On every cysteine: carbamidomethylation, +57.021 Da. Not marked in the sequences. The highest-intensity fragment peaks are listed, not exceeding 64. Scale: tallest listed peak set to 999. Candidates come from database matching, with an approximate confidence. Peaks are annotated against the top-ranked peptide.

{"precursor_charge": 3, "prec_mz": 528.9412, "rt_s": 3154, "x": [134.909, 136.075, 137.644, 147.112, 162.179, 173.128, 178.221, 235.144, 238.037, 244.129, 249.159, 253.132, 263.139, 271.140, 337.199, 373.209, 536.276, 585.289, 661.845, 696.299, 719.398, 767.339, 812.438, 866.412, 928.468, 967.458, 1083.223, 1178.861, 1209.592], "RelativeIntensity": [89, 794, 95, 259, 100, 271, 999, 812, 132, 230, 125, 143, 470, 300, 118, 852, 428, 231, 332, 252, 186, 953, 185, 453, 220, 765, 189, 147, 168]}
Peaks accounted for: {"136.075": "Imm-Y", "147.112": "y1", "235.144": "a2", "263.139": "b2", "373.209": "y3", "536.276": "y4", "661.845": "y10(2+)", "696.299": "y5", "719.398": "b5", "767.339": "y6", "866.412": "y7", "967.458": "y8", "1209.592": "y9"}
Top hit: VYIK[GG]TVACYPEK, probability 0.99
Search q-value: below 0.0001
Protein match: Sestrin-2 (SESN2, P58004)
Order taken from the database: V1-Y2, P10-E11

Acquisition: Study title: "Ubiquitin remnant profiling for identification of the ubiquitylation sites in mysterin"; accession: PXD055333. Sample source (organism): Homo sapiens. Experimental condition: strain: HEK293T; material: cells; genotype: mysterin wild type overexpression; extract: K-ε-GG ubiquitin remnant peptide enrichment. Protein cleavage by trypsin. The mass spectrometer used was Orbitrap Fusion Lumos, with HCD as the fragmentation method.